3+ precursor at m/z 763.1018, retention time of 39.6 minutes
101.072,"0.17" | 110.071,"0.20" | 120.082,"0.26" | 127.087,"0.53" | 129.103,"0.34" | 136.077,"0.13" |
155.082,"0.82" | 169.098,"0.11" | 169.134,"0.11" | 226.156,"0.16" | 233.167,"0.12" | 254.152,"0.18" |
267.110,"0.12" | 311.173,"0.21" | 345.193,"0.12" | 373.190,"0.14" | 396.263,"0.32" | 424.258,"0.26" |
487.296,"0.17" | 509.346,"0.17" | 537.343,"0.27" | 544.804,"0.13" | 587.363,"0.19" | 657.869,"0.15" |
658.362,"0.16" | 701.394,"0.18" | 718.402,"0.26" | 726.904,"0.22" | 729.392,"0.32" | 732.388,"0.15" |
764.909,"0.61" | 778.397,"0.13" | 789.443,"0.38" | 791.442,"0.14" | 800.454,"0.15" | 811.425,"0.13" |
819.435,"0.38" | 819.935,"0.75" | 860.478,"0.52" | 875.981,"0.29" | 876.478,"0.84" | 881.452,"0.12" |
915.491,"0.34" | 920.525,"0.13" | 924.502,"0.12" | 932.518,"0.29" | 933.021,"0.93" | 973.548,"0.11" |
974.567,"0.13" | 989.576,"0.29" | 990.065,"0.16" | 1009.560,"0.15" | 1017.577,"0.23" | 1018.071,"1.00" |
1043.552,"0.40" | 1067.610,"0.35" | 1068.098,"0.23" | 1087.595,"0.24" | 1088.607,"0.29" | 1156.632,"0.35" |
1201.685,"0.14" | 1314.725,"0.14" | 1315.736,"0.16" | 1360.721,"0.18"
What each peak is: {"587.363": "y5", "718.402": "y6 +M", "789.443": "y7 +A", "860.478": "y8 +A", "819.435": "y15++", "875.981": "y16++ +I", "932.518": "y17++ +L", "1017.577": "y19++ +GL", "155.082": "b2 +GP", "254.152": "b3 +V", "311.173": "b4 +G", "424.258": "b5 +L", "537.343": "b6 +L", "973.548": "b10", "1087.595": "b11 +N", "1314.725": "b13 +IN", "657.869": "b13++", "129.103": "y1-H2O", "127.087": "a2", "226.156": "a3", "396.263": "a5", "509.346": "a6", "101.072": "imm(Q)", "110.071": "imm(H)", "819.935": "y15++ M+1", "1088.607": "b11 M+1", "1315.736": "b13 M+1"}
Rank 1: GPVGLLIGEHNINIAAMQVGRK (prob. 99%)
Formula: C100H171N31O28S | Theoretical neutral mass: 2286.2631 Da | Matched intensity: 46% | Backbone bonds with an ion: 13 of 21

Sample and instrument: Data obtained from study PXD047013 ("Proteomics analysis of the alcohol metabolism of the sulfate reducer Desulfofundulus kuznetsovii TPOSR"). The material is from Desulfofundulus sp. TPOSR. Experimental condition: strain: TPOSR (DSM 110707); genome: GCF_011393055.1; material: cells; treatment: lactate (20 mM) as electron donor; time: mid-exponential phase. enzyme=trypsin. Acquired on Orbitrap Exploris 480 with HCD.